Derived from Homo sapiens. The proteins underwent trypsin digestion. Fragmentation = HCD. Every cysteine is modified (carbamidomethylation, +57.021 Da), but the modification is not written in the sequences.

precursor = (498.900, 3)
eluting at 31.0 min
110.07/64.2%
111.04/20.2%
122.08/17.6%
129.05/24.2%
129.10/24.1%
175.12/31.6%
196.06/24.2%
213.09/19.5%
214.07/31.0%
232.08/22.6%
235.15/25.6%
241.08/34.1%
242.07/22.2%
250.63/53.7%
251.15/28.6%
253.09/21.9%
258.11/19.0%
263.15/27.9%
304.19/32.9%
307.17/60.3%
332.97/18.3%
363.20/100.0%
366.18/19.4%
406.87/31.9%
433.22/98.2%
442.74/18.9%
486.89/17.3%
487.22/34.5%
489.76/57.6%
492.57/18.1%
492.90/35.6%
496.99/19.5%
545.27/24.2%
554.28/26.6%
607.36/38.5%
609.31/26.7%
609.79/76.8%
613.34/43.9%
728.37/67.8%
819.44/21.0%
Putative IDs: {"EEQ(+0.98)ELHDIHSTR": "70%", "EEQELHDIHSTR at M+1": "25%"}
Source protein: Neuronal membrane glycoprotein M6-a (GPM6A, P51674)
Ion assignments under the best match:
110.07,Imm-H
175.12,y1
241.08,b2-H2O
250.63,y4++
253.09,internal-HD
307.17,y5++
363.20,y3
366.18,internal-LHD
433.22,y7++
489.76,y8++
492.90,prec-H2O+++
545.27,y9-H2O++
554.28,y9++
609.79,y10-H2O++
613.34,y5
728.37,y6